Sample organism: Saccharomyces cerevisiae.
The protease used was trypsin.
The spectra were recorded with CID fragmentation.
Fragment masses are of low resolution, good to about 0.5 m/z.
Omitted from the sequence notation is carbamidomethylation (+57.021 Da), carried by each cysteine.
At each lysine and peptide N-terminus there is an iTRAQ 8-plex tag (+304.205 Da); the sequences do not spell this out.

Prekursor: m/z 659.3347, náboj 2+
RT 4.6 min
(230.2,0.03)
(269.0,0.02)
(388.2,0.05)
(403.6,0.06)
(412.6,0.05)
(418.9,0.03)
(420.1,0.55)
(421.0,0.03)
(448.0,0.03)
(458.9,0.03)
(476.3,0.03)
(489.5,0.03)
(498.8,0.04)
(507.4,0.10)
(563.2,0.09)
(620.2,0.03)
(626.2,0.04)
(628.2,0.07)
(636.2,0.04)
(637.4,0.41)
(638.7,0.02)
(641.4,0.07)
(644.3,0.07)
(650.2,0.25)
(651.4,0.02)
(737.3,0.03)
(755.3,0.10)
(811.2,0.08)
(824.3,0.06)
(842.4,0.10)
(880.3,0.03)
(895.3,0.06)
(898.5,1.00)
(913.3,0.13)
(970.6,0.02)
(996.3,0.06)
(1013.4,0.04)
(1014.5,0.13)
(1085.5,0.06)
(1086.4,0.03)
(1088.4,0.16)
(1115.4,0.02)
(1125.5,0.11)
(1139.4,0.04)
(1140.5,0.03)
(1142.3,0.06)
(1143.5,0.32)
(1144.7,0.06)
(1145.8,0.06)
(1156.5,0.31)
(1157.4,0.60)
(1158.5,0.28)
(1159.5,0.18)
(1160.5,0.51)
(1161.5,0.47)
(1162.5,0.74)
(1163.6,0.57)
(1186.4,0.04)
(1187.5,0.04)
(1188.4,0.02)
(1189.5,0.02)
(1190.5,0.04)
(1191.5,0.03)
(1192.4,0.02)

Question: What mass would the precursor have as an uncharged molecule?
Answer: With 1.00728 as the proton mass, (m/z − 1.00728) × 2 = 1316.655 Da.

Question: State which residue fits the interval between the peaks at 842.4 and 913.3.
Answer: Subtraction gives 70.9, which matches the residue mass of alanine (A) (71.0).

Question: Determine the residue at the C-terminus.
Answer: R = arginine.

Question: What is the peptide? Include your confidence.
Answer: DSFTSATER
Est. probability: 0.99
Runners-up: -

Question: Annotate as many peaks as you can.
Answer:
476.3: y4
563.2: y5
811.2: y7
898.5: y8
420.1: b1
507.4: b2
755.3: b4
842.4: b5
913.3: b6
1014.5: b7
1143.5: b8
388.2: y3-NH3
880.3: y8-H2O
636.2: b3-H2O
737.3: b4-H2O
824.3: b5-H2O
895.3: b6-H2O
996.3: b7-H2O
1125.5: b8-H2O
626.2: a3
650.2: parent-H2O++
421.0: b1 iso1
1144.7: b8 iso1

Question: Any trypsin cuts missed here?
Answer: There are none.

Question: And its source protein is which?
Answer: Proteasome subunit beta type-6 (PRE7, P23724), residues 205 to 213.

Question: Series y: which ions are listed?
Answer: y4, y5, y7 and y8.